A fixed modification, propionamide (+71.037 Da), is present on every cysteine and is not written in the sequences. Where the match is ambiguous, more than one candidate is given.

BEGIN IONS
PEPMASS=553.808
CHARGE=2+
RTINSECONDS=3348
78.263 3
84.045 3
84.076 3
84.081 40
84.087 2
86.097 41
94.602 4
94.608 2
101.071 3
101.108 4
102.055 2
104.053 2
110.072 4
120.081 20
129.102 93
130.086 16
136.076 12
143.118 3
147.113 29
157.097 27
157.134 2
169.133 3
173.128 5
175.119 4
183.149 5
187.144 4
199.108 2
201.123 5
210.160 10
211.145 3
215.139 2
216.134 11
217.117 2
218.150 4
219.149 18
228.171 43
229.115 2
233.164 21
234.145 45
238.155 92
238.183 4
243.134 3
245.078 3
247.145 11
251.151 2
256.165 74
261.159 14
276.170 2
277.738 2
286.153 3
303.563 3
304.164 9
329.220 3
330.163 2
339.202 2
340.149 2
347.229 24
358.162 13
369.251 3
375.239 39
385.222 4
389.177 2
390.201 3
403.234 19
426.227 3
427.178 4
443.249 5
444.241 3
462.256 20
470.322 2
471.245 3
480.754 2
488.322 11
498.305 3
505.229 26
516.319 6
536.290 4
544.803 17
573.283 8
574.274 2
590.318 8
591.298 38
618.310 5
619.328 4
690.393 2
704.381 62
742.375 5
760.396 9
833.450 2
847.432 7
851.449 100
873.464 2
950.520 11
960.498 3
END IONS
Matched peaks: {"84.045": "immonium E-H2O", "84.081": "immonium K-NH3", "86.097": "immonium L/I", "101.108": "immonium K", "102.055": "immonium E", "120.081": "immonium F", "129.102": "a1", "130.086": "y1-NH3", "147.113": "y1", "157.097": "b1", "173.128": "IS-CO internal", "201.123": "IS internal", "215.139": "IE-CO internal", "216.134": "y2-H2O", "217.117": "y2-NH3", "219.149": "VF-CO internal", "228.171": "a2", "233.164": "FI-CO internal", "234.145": "y2", "238.155": "b2-H2O", "243.134": "IE internal", "245.078": "ED internal", "247.145": "VF internal", "256.165": "b2", "261.159": "FI internal", "329.220": "y3-H2O", "340.149": "IED-H2O internal", "347.229": "y3", "358.162": "IED internal", "375.239": "a3", "385.222": "b3-H2O", "390.201": "FIE internal", "403.234": "b3", "426.227": "y7++", "444.241": "y4-H2O", "462.256": "y4", "471.245": "IEDI internal", "480.754": "b8++", "488.322": "a4", "498.305": "b4-H2O", "505.229": "FIED internal", "516.319": "b4", "544.803": "precursor-H2O++", "573.283": "y5-H2O", "574.274": "y5-NH3", "591.298": "y5", "704.381": "y6", "742.375": "b6-H2O", "851.449": "y7", "873.464": "b7", "950.520": "y8", "960.498": "b8"}
Proposed peptides: {"[Formyl]-KVFIEDISK": "85%"}
Chemical formula: C51H83N11O16; Monoisotopic mass: 1105.6019 Da; Cleavages seen: 8 of 8; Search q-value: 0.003; Protein: Argininosuccinate synthase (ASS1, P14568); Position in protein: 58-66; Taxon: Bos taurus; Neutral mass: 1105.601 Da

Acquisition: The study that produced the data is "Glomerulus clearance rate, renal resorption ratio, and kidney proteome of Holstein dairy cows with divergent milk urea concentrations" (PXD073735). This sample is of Bos taurus origin. The digesting enzyme was trypsin. Mass spectrometer: Q Exactive HF.